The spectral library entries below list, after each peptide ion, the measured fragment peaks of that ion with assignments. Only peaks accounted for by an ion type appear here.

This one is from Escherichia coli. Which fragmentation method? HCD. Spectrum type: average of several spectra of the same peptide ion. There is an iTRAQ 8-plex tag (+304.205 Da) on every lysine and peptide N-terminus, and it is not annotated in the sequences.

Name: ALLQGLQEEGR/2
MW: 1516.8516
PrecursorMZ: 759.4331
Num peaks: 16
101.072 19 Q immonium
102.056 20 E immonium
158.093 14 y1-NH3
175.120 40 y1
232.141 42 y2
305.210 51 cleaved tag
361.185 19 y3
376.248 100 b1
489.334 40 b2
602.420 18 b3
730.480 13 b4
788.391 26 y7
899.431 10 y8-NH3
916.454 26 y8
1029.532 32 y9
1142.623 39 y10
Match probability: 99%

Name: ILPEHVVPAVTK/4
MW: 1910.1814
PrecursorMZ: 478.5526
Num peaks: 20
102.056 6 E immonium
110.072 97 H immonium
141.104 19 int PA-CO
169.098 17 int PA
169.135 6 int VP-CO
197.130 6 int VP
276.687 8 y2(2+)
305.212 25 cleaved tag
364.162 7 int PEH
374.234 5 y11(4+)
418.297 39 b1
447.773 100 b5(2+)
451.318 86 y1
497.308 44 b6(2+)
531.381 26 b2
546.842 21 b7(2+)
552.367 40 y2
553.363 10 y2 isotope
757.482 30 b4
894.537 9 b5
Match probability: 99%

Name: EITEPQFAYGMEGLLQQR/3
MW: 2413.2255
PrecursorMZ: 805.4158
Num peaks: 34
101.072 12 Q immonium
102.056 13 E immonium
104.054 16 M immonium
136.077 67 Y immonium
158.093 9 y1-NH3
171.114 6 int GL
175.120 35 y1
198.125 10 int PQ-CO
226.120 60 int PQ
286.153 7 y2-NH3
303.179 11 y2
305.211 14 cleaved tag
373.190 9 int PQF
431.240 18 y3
434.255 41 b1
444.229 7 int PQFA
544.325 20 y4
547.341 27 b2
630.377 14 b3-H2O
648.390 15 b3
657.412 6 y5
714.431 40 y6
749.434 9 a4
759.421 11 b4-H2O
777.432 100 b4
843.474 24 y7
974.523 14 y8
1002.545 46 b6
1031.537 46 y9
1149.613 7 b7
1194.602 28 y10
1220.656 11 b8
1265.645 12 y11
1412.719 7 y12
Match probability: 99%